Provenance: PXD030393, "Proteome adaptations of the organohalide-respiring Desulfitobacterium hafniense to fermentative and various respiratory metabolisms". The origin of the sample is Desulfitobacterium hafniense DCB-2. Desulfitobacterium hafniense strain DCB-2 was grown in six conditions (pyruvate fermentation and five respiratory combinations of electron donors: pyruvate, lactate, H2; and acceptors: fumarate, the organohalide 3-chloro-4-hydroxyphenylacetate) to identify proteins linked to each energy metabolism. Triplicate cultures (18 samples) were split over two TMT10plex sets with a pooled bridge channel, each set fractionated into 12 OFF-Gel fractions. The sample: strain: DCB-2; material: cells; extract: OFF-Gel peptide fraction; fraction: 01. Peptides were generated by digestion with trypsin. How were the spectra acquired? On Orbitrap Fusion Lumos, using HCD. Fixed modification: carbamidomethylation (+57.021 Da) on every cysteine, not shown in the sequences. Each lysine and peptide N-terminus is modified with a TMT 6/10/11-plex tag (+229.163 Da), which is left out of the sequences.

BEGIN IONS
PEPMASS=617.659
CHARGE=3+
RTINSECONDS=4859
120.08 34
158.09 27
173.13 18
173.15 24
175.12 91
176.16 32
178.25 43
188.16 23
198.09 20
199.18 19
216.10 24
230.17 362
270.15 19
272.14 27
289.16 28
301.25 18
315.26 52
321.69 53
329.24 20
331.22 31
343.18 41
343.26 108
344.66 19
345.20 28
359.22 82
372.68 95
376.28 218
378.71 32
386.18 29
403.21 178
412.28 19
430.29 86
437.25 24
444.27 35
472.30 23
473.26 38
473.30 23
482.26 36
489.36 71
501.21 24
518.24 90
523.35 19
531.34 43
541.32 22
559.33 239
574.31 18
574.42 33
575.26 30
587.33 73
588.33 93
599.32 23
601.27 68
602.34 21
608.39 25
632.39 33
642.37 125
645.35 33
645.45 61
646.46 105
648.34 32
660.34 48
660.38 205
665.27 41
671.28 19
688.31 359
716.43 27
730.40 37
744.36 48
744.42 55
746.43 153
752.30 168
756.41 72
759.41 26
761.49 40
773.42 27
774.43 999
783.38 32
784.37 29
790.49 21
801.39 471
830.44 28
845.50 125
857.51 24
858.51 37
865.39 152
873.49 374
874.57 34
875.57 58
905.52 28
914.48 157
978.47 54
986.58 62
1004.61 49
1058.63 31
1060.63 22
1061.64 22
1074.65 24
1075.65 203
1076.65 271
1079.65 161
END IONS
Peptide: ISETNVILSM(+15.99)DNNR
Assignment confidence: very strong, 99%
Matched intensity: 62%
Bond coverage: 13 of 13
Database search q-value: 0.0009
Protein: Keratin, type II cytoskeletal 1 (KRT1, P04264)
Residues: 330-343
Species: Homo sapiens
Peptide ends: one end was not made by the enzyme
Peak annotations:
* 158.09 = y1-NH3+
* 175.12 = y1+
* 198.09 = internal TN-H2O
* 216.10 = internal TN
* 230.17 = whole tag
* 272.14 = y2-NH3+
* 289.16 = y2+
* 315.26 = a1+
* 343.26 = b1+
* 386.18 = y3-NH3+
* 403.21 = y3+
* 412.28 = b2-H2O+
* 430.29 = b2+
* 501.21 = y4-NH3+
* 518.24 = y4+
* 531.34 = a3+
* 541.32 = b3-H2O+
* 559.33 = b3+
* 601.27 = y5-CH4SO+
* 632.39 = a4+
* 642.37 = b4-H2O+
* 660.38 = b4+
* 665.27 = y5+
* 688.31 = y6-CH4SO+
* 746.43 = a5+
* 752.30 = y6+
* 756.41 = b5-H2O+
* 774.43 = b5+
* 801.39 = y7-CH4SO+
* 845.50 = a6+
* 865.39 = y7+
* 873.49 = b6+
* 914.48 = y8-CH4SO+
* 978.47 = y8+
* 986.58 = b7+